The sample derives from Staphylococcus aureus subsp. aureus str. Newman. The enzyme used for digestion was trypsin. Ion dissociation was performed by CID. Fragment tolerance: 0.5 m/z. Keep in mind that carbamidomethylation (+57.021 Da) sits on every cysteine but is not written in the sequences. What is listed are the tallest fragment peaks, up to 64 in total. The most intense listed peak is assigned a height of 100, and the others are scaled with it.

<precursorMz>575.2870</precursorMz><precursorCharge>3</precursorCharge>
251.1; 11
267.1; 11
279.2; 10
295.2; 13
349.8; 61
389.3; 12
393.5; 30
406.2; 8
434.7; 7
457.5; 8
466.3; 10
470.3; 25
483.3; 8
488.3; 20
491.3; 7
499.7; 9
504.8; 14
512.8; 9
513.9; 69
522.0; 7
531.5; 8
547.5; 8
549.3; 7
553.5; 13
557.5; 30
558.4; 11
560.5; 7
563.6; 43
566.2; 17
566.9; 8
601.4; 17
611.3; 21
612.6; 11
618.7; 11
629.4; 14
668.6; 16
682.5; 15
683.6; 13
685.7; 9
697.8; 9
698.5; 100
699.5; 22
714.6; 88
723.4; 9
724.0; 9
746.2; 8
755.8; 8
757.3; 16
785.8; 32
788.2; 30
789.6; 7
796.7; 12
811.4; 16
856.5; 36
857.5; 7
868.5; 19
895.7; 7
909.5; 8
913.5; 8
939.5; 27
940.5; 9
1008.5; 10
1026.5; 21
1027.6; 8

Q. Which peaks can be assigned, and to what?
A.
389.3  y3 +QNK
488.3  y4 +V
601.4  y5 +I
698.5  y6 +P
349.8  y6(2+)
393.5  y7(2+) +S
856.5  y8 +A
913.5  y9 +G
457.5  y9(2+)
522.0  y10(2+) +E
557.5  y11(2+) +A
279.2  b2 +MF
483.3  b4 +GF
611.3  b5 +Q
682.5  b6 +A
811.4  b7 +E
868.5  b8 +G
434.7  b8(2+)
939.5  b9 +A
1026.5  b10 +S
513.9  b10(2+)
668.6  b13(2+) +PIV
789.6  b15(2+) +QN
714.6  y14-18(2+)
788.2  y15-18(2+)
1008.5  b10-18
504.8  b10-18(2+)
553.5  b11-18(2+)
251.1  a2
470.3  b9(2+) or y4-18
723.4  y14(2+) or b14-18(2+)
699.5  y6 isotope
857.5  y8 isotope
940.5  b9 isotope
1027.6  b10 isotope

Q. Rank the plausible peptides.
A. {"MFGFQAEGASPIVQNK": "near certain"}

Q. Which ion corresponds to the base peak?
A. The peak at m/z 698.5 is y6: the last 6 residues (PIVQNK), charge 1+.